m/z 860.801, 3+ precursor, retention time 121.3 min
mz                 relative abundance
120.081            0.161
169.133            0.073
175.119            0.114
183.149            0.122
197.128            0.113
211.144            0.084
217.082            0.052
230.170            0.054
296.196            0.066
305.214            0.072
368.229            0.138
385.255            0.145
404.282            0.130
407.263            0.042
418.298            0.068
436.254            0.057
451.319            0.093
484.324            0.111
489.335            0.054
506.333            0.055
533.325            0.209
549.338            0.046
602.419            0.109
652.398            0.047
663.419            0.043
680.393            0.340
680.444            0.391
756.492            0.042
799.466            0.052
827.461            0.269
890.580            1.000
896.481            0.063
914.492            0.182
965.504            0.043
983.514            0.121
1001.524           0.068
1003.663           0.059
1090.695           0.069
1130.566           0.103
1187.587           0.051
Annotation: 175.119 = y1; 385.255 = y3; 484.324 = y4; 680.444 = y6; 890.580 = y8; 1003.663 = y9; 1090.695 = y10; 404.282 = b1; 533.325 = b2; 680.393 = b3; 827.461 = b4; 914.492 = b5; 1001.524 = b6; 1130.566 = b7; 1187.587 = b8; 368.229 = y3-NH3; 663.419 = y6-NH3; 896.481 = b5-H2O; 983.514 = b6-H2O; 652.398 = a3; 799.466 = a4; 169.133 = int. PV-CO; 183.149 = int. IP-CO; 197.128 = int. PV; 211.144 = int. IP; 217.082 = int. SE; 296.196 = int. PVV; 407.263 = int. PIPV; 506.333 = int. PIPVV; 120.081 = imm(F); 305.214 = whole tag
Top hit: (tmtpro)-VEFFSSEGSDTSIPIPVVPLR
Probability: 99%
Matched intensity: 89%
Backbone bonds with an ion: 15 of 20
Neutral mass: 2579.381 Da
Residues whose order the peaks leave open: S9-T11, P14-I15, P16-V17, P19-L20

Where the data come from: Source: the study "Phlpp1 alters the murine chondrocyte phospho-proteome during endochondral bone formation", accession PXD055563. This one is from Mus musculus. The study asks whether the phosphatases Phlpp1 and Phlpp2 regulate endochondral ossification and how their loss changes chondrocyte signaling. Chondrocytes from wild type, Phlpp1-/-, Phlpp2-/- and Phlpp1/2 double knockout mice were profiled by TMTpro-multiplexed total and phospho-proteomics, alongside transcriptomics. Proteolysis was carried out with trypsin. Measurements were performed with Orbitrap Fusion Lumos as the instrument.